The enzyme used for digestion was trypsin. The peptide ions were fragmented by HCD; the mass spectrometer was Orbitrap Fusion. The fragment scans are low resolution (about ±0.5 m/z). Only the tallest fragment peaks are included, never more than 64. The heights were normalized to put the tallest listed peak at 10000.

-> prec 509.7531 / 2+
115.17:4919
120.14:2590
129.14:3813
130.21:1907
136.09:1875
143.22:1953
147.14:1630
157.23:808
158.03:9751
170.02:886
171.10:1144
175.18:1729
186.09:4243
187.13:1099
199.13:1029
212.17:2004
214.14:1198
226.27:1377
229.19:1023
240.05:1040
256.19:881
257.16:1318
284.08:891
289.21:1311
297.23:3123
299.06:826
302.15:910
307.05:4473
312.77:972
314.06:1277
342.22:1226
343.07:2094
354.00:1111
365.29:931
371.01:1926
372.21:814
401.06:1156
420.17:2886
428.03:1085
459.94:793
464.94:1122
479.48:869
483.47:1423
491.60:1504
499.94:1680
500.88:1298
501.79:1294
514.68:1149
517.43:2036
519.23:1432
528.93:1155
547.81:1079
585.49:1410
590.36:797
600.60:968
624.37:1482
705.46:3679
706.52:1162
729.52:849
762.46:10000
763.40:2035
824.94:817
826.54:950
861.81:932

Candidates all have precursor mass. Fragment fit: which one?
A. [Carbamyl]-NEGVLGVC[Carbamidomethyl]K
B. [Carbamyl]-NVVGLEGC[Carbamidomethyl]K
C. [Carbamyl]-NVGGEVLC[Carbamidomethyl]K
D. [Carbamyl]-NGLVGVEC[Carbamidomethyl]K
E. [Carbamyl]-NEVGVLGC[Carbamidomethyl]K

C, namely [Carbamyl]-NVGGEVLC[Carbamidomethyl]K. b and y ions matched: 4 for A, 6 for B, 12 for C, 4 for D and 4 for E.

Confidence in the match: 0.90
Fragment ions: 129.14 -> y1-18, 147.14 -> y1, 158.03 -> b1, 229.19 -> a2, 240.05 -> b2-17, 257.16 -> b2, 307.05 -> y2, 314.06 -> b3, 354.00 -> b4-17, 371.01 -> b4, 420.17 -> y3, 519.23 -> y4, 705.46 -> y6, 706.52 -> y6+i, 762.46 -> y7, 763.40 -> y7+i